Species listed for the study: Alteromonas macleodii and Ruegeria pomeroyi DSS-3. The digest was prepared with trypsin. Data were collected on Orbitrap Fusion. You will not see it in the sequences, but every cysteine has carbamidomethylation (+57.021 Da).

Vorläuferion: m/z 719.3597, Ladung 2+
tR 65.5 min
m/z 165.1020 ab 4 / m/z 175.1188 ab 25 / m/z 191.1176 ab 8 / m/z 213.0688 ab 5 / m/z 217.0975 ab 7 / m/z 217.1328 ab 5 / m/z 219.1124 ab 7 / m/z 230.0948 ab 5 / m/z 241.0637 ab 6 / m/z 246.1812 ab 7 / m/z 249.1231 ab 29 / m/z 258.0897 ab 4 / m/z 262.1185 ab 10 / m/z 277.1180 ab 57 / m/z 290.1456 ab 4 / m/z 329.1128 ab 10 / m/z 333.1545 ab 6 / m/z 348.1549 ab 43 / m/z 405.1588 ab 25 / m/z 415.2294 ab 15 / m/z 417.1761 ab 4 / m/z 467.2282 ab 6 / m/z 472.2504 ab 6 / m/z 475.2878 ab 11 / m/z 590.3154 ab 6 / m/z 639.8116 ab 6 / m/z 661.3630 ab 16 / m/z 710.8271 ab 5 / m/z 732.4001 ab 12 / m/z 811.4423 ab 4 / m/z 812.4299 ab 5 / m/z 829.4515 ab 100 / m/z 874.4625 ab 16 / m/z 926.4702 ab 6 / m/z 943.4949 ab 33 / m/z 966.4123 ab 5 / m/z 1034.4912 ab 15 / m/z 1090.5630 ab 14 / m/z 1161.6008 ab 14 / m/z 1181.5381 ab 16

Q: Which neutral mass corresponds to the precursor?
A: The calculation (m/z − 1.00728) × 2 returns 1436.705 Da.

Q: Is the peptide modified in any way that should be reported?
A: No modification to report.

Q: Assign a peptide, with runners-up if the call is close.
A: FEAFNPAGSVKDR (99%)

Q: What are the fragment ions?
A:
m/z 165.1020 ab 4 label ? / m/z 175.1188 ab 25 label y1 / m/z 191.1176 ab 8 label int(AF-CO) / m/z 213.0688 ab 5 label ? / m/z 217.0975 ab 7 label ? / m/z 217.1328 ab 5 label ? / m/z 219.1124 ab 7 label int(AF) / m/z 230.0948 ab 5 label ? / m/z 241.0637 ab 6 label ? / m/z 246.1812 ab 7 label ? / m/z 249.1231 ab 29 label a2 / m/z 258.0897 ab 4 label ? / m/z 262.1185 ab 10 label int(FN) / m/z 277.1180 ab 57 label b2 / m/z 290.1456 ab 4 label y2 / m/z 329.1128 ab 10 label ? / m/z 333.1545 ab 6 label int(AFN) / m/z 348.1549 ab 43 label b3 / m/z 405.1588 ab 25 label ? / m/z 415.2294 ab 15 label y8++ / m/z 417.1761 ab 4 label ? / m/z 467.2282 ab 6 label ? / m/z 472.2504 ab 6 label y9++ / m/z 475.2878 ab 11 label ? / m/z 590.3154 ab 6 label ? / m/z 639.8116 ab 6 label ? / m/z 661.3630 ab 16 label y6 / m/z 710.8271 ab 5 label ? / m/z 732.4001 ab 12 label y7 / m/z 811.4423 ab 4 label y8-H2O / m/z 812.4299 ab 5 label y8-NH3 / m/z 829.4515 ab 100 label y8 / m/z 874.4625 ab 16 label ? / m/z 926.4702 ab 6 label y9-NH3 / m/z 943.4949 ab 33 label y9 / m/z 966.4123 ab 5 label ? / m/z 1034.4912 ab 15 label ? / m/z 1090.5630 ab 14 label y10 / m/z 1161.6008 ab 14 label y11 / m/z 1181.5381 ab 16 label ?
Probably mixed in: CPFCGNIDTQVK [z=2] - y2 246.1812, b2 258.0897, b3 405.1588, y4 475.2878, y5 590.3154, y8 874.4625, y9 1034.4912